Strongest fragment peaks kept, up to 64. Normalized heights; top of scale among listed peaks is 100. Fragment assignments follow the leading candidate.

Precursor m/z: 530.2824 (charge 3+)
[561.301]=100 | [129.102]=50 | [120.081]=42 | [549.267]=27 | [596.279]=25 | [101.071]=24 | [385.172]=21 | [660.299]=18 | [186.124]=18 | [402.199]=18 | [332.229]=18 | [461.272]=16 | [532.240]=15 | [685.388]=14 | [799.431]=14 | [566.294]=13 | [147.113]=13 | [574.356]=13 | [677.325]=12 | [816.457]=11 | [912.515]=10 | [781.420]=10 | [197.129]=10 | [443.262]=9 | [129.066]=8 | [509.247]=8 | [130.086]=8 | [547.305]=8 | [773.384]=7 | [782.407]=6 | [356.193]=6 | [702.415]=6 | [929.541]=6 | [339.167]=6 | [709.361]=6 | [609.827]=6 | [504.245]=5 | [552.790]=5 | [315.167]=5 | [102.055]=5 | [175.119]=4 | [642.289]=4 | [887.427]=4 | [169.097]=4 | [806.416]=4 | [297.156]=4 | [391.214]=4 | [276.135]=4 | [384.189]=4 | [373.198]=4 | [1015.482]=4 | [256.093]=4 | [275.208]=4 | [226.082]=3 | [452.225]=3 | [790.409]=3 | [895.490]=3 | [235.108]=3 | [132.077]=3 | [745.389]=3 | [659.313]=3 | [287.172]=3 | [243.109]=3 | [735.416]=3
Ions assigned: {"Imm-Q": 101.071, "Imm-E": 102.055, "Imm-F": 120.081, "y1-H2O+": 129.102, "y1-NH3+": 130.086, "y1+": 147.113, "b2-NH3+": 169.097, "b2+": 186.124, "N(-nh3)Q internal": 226.082, "y2+": 275.208, "FQ internal": 276.135, "b3+": 287.172, "EGK-H2O internal": 297.156, "EGK internal": 315.167, "y3+": 332.229, "b6++": 339.167, "b4-H2O+": 384.189, "b4-NH3+": 385.172, "y7-H2O++": 391.214, "b4+": 402.199, "y4-H2O+": 443.262, "y4+": 461.272, "DFQL internal": 504.245, "b5-NH3+": 532.240, "b5+": 549.267, "y5+": 574.356, "b6-H2O+": 659.313, "b6-NH3+": 660.299, "b6+": 677.325, "y6-NH3+": 685.388, "y6+": 702.415, "b7-NH3+": 773.384, "y7-H2O+": 781.420, "y7-NH3+": 782.407, "b7+": 790.409, "y7+": 799.431, "b8+": 887.427, "y8-NH3+": 895.490, "y8+": 912.515, "b9+": 1015.482}
Putative peptide: KGTDFQLN(-nh3)QLEGKK
Probability correct: 0.75
Observed mass: 1587.825 Da

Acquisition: Sample: Mus musculus. Protease for the digest: trypsin. Spectra were acquired by HCD fragmentation.